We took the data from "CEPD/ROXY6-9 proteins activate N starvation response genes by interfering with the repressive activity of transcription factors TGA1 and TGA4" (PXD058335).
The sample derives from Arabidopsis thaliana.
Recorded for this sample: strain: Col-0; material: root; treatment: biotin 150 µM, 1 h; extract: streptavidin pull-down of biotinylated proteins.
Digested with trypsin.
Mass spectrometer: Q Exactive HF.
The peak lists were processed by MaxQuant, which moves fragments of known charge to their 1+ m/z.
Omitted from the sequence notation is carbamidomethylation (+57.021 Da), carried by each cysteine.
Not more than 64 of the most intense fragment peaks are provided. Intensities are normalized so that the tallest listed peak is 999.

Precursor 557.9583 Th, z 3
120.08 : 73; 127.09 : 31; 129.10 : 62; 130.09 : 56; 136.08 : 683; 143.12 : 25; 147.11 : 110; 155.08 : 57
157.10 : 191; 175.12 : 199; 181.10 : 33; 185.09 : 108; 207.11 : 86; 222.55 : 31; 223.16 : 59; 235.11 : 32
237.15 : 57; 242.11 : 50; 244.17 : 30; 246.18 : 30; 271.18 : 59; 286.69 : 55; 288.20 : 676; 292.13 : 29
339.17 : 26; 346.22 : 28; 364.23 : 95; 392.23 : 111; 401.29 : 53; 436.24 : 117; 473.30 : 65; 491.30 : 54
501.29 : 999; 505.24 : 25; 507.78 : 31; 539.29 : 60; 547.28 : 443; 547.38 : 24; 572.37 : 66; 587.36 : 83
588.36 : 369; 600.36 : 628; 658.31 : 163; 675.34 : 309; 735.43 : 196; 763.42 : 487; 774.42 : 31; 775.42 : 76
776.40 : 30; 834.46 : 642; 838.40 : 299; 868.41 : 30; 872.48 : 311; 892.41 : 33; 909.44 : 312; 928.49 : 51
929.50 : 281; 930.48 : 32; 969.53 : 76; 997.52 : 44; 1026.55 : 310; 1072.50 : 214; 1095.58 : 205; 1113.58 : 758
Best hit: HLIHVYAYQGSDLR
Est. probability: 0.99
Close rivals: nothing close
Mods: none
Intensity explained: 63%
Backbone bonds with an ion: 9 of 13
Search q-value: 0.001
Assignments: imm Y 136.08, y1 175.12, internal-YA-CO 207.11, a2 223.16, internal-YA 235.11, y2-NH3 271.18, y2 288.20, internal-YQ 292.13, b3-H2O 346.22, b3 364.23, a4 473.30, b4 501.29, y5 547.28, a5 572.37, b5 600.36, y6-NH3 658.31, y6 675.34, a6 735.43, b6 763.42, b7 834.46, y7 838.40, y8-NH3 892.41, y8 909.44, a8 969.53, b8 997.52, y9 1072.50